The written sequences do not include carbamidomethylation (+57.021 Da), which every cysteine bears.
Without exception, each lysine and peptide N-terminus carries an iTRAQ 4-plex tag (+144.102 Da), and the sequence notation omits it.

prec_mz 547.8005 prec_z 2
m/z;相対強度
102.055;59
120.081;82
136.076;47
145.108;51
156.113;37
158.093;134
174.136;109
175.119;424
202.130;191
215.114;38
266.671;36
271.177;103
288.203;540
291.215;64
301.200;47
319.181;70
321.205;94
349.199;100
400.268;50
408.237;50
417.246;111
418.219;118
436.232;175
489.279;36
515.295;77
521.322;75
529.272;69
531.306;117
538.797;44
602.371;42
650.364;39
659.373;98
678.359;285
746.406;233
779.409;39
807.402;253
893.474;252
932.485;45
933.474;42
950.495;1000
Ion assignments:
175.119 → y1 +R
288.203 → y2 +L
417.246 → y3 +E
659.373 → y5 +LE
746.406 → y6 +S
893.474 → y7 +F
202.130 → b1 +G
349.199 → b2 +F
436.232 → b3 +S
678.359 → b5 +LE
807.402 → b6 +E
158.093 → y1-NH3
271.177 → y2-NH3
418.219 → b3-H2O
531.306 → b4-H2O
174.136 → a1
321.205 → a2
408.237 → a3
650.364 → a5
779.409 → a6
538.797 → parent-H2O^2
102.055 → immonium E
120.081 → immonium F
145.108 → cleaved tag
Likeliest peptide: GFSLEELR
Confidence: 99%
Also possible: none found
Modified residues: only the fixed ones
Elemental formula: C46[13C]3H79N12[15N]O15
Calculated monoisotopic mass: 1093.5890 Da
Error: -2.3 ppm
Share of listed intensity explained: 68%
Cleavages seen: 6 of 7
Source protein: Large ribosomal subunit protein eL13 (Rpl13, P47963)
Position in protein: 75-82

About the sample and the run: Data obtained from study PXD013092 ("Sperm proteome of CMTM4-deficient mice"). Organism(s): Mus musculus. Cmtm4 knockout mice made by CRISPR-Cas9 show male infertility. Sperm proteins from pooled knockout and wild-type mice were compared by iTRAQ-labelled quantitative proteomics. Conditions of this sample: material: sperm; itraq mix: Cmtm4 knockout and wild type. Digestion protease: trypsin. MS instrument: Q Exactive.